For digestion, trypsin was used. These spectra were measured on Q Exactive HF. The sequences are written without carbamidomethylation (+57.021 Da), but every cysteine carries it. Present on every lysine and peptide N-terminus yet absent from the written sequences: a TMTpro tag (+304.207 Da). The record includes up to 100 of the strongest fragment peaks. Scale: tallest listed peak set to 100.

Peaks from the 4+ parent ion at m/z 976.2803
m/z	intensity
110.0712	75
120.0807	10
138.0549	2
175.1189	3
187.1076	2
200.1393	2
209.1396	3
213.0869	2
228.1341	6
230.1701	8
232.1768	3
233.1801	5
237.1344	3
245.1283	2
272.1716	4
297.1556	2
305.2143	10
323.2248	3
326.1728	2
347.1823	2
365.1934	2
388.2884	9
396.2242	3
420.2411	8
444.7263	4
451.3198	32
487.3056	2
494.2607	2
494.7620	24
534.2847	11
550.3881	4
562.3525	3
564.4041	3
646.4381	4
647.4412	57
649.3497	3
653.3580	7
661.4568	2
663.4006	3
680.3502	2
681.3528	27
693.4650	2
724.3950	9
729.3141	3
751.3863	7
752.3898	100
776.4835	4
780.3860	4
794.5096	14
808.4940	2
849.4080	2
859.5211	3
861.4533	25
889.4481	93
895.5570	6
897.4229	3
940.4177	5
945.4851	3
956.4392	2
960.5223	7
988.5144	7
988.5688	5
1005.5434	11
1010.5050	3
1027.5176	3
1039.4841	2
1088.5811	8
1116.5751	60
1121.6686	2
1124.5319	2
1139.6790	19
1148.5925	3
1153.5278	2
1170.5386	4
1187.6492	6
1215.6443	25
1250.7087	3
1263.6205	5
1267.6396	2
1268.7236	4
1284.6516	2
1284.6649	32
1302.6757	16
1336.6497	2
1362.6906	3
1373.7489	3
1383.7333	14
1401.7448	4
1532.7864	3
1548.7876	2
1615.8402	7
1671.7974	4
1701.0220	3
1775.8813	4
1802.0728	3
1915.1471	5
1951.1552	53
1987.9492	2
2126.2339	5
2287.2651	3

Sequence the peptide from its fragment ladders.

For the precursor at m/z 976.2803 in charge state 4+, the neutral mass is 3901.092 Da.

y ladder, read from the C-terminal end, beginning with water plus a proton (19.018):
y1 451.3198: +432.3020 = K(+304.21)
y2 550.3881: +99.0683 = V
y3 647.4412: +97.0531 = P
y4 794.5096: +147.0684 = F
y5 895.5570: +101.0474 = T
y7 1139.6790: +244.1220 = a gap, perhaps F + P, or L/I + M
y8 1268.7236: +129.0446 = E
y9 1701.0220: +432.2984 = K(+304.21)
y10 1802.0728: +101.0508 = T
y11 1915.1471: +113.0743 = L/I
y? 2287.2651: +372.1180 = a gap that this step does not resolve
Difference between MH+ and the last y ion: 1614.83 = a gap that this step does not resolve

Beginning at a proton (1.007), read the b ions from the N-terminus:
b1 420.2411: +419.2338 = D with the terminal +304.21
b2 534.2847: +114.0436 = N
b3 681.3528: +147.0681 = F
b4 752.3898: +71.0370 = A
b5 889.4481: +137.0583 = H
b6 988.5144: +99.0663 = V
b7 1116.5751: +128.0607 = Q
b8 1215.6443: +99.0692 = V
b9 1302.6757: +87.0314 = S
b10 1401.7448: +99.0691 = V
b12 1615.8402: +214.0954 = a gap, perhaps D + V
b13 1775.8813: +160.0411 = C(+57.02)
b15 1987.9492: +212.0679 = a gap, perhaps D + P

What the steps support is DNFAHVQVSV[214.0954]C[212.0679]LTKE[244.1220]TFPVK; they leave the rest open. Read L as L or I.

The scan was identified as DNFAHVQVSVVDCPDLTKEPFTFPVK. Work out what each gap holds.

Gap 214.0954 -> VD (214.095)
Gap 212.0679 -> PD (212.080)
Gap 244.1220 -> PF (244.121)
Its calculated mass is 3901.091 Da, and the precursor gives 3901.092.

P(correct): 99%
What each peak is: 110.0712: Imm-H | 120.0807: Imm-F | 187.1076: internal VS | 200.1393: internal VQ-CO | 209.1396: internal HV-CO | 213.0869: internal PD | 228.1341: internal VQ | 237.1344: internal HV | 245.1283: internal PF | 305.2143: tag ion | 326.1728: internal PDL | 365.1934: internal HVQ | 420.2411: b1 | 451.3198: y1 | 494.7620: b6^2+ | 534.2847: b2 | 550.3881: y2 | 562.3525: internal KE | 647.4412: y3 | 653.3580: a3 | 663.4006: internal TKE | 681.3528: b3 | 724.3950: a4 | 752.3898: b4 | 776.4835: internal LTKE | 794.5096: y4 | 859.5211: internal PDLTK | 861.4533: a5 | 889.4481: b5 | 895.5570: y5 | 960.5223: a6 | 988.5144: b6 | 988.5688: internal PDLTKE | 1088.5811: a7 | 1116.5751: b7 | 1121.6686: y7-H2O | 1139.6790: y7 | 1187.6492: a8 | 1215.6443: b8 | 1250.7087: y8-H2O | 1268.7236: y8 | 1284.6649: b9-H2O | 1302.6757: b9 | 1373.7489: a10 | 1383.7333: b10-H2O | 1401.7448: b10 | 1615.8402: b12 | 1701.0220: y9 | 1775.8813: b13 | 1802.0728: y10 | 1915.1471: y11 | 1987.9492: b15 | 2287.2651: y14